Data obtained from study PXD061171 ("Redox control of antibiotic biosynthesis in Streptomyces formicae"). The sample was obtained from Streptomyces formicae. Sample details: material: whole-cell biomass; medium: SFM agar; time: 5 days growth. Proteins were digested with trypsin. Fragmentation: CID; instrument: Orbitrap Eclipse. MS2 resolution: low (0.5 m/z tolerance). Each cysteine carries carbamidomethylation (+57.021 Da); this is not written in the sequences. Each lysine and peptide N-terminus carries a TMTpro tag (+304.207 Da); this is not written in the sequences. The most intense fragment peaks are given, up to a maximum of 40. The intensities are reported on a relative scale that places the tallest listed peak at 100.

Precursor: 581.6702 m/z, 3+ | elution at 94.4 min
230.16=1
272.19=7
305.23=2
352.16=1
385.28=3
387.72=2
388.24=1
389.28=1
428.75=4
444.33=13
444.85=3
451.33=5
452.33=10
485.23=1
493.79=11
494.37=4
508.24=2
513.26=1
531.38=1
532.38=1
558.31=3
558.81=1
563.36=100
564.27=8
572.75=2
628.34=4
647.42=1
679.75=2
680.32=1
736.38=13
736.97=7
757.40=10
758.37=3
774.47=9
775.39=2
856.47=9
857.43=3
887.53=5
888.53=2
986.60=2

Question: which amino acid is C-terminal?
R (arginine).

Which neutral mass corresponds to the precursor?
1741.989 Da; that is (m/z − 1.00728) times 3.

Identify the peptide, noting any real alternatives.
LLDQIVEDQLPR (near certain)

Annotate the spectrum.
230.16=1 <none>
272.19=7 <y_2>
305.23=2 <none>
352.16=1 <none>
385.28=3 <y_3>
387.72=2 <b_4 2+>
388.24=1 <none>
389.28=1 <none>
428.75=4 <y_7 2+>
444.33=13 <b_5 2+>
444.85=3 <none>
451.33=5 <none>
452.33=10 <none>
485.23=1 <none>
493.79=11 <b_6 2+>
494.37=4 <none>
508.24=2 <none>
513.26=1 <none>
531.38=1 <none>
532.38=1 <none>
558.31=3 <b_7 2+>
558.81=1 <none>
563.36=100 <none>
564.27=8 <none>
572.75=2 <none>
628.34=4 <y_5>
647.42=1 <none>
679.75=2 <none>
680.32=1 <none>
736.38=13 <b_10 2+>
736.97=7 <none>
757.40=10 <y_6>
758.37=3 <y_6 isotope>
774.47=9 <b_4>
775.39=2 <b_4 isotope>
856.47=9 <y_7>
857.43=3 <y_7 isotope>
887.53=5 <b_5>
888.53=2 <b_5 isotope>
986.60=2 <b_6>

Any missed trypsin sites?
No site was missed.